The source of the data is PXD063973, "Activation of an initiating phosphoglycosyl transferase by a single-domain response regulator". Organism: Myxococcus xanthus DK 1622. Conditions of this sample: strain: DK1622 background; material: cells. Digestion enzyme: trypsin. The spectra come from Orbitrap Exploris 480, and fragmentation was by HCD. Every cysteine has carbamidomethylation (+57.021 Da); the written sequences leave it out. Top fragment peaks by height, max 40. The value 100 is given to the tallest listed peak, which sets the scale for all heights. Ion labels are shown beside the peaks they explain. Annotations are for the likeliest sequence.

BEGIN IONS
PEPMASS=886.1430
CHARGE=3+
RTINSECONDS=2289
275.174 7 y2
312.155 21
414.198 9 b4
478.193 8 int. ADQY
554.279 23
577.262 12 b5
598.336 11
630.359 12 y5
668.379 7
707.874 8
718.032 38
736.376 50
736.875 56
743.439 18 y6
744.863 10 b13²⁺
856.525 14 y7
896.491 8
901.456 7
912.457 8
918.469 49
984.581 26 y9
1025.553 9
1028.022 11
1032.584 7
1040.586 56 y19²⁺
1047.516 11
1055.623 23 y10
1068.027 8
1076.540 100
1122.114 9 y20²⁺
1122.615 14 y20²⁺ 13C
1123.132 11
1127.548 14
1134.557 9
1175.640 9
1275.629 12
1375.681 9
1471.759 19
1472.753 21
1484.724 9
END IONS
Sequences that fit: {"VADQYPMADRDLLLAGALLQQVQK": "fairly confident, 90%"}
PTMs: none; Error: +0.7 ppm; Bond coverage: 9 of 23; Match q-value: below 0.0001; Neutral mass: 2655.407 Da; Residues the ladder does not order: V1-Q4, P6-L13, G16-A17, Q20-V22, Q23-K24